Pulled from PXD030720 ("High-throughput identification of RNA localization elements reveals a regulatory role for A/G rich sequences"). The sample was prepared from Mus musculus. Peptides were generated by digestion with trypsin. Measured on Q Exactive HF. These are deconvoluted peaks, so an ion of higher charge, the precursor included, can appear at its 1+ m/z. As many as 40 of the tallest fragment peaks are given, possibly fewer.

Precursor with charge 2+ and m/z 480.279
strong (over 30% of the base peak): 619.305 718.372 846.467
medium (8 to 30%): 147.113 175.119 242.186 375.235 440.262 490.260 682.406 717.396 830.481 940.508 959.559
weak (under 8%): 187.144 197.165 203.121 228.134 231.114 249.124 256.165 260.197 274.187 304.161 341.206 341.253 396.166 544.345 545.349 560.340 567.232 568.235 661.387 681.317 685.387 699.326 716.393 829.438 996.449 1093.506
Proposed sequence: IKVEDLSR (confident, 99%)
Chemical formula: C41H74N12O14
Monoisotopic mass: 958.5447 Da
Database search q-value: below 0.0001
Protein: rRNA methyltransferase 3, mitochondrial (Mrm3, Q5ND52)
Taxon: Mus musculus
Neutral mass: 958.543 Da
Annotated peaks:
175.119,y_1
242.186,b_2
341.253,b_3
375.235,y_3
490.260,y_4
619.305,y_5
718.372,y_6
829.438,y_7-17
846.467,y_7